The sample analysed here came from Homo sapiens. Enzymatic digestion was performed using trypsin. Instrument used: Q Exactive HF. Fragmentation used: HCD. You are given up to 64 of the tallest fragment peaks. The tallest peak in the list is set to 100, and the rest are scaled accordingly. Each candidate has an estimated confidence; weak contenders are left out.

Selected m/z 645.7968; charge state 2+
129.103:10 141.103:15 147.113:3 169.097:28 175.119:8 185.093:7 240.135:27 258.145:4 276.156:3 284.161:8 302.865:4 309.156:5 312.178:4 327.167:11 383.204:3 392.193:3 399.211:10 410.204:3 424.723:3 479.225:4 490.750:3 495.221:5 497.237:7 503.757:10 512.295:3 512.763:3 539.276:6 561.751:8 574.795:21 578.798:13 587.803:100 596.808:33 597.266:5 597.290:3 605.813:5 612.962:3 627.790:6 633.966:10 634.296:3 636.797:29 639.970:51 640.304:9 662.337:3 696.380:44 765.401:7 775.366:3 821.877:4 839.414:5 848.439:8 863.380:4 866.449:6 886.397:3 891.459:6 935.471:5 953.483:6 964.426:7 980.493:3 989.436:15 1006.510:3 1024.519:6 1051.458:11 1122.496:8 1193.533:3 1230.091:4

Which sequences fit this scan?
PAASTS(ph)PSLSHR [confident]

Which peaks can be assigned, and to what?
y6+ (696.38); prec-H3PO4++ (596.81); prec-H2O++ (636.80); b2+ (169.10); b3+ (240.14); a2+ (141.10); y9+ (1051.46); b4+ (327.17); y3+ (399.21); y1+ (175.12); y10+ (1122.50); y10++ (561.75); b6-H3PO4+ (497.24); y7-H3PO4+ (765.40); y8+ (964.43); internal PS (185.09); y10-H3PO4+ (1024.52); y9-H3PO4+ (953.48); y8-H3PO4+ (866.45); b4-H2O+ (309.16); y11++ (597.27); y7+ (863.38); y2+ (312.18); y10-H3PO4++ (512.76); y7-H3PO4++ (383.20); y11+ (1193.53); y4+ (512.30); b5-H2O+ (410.20)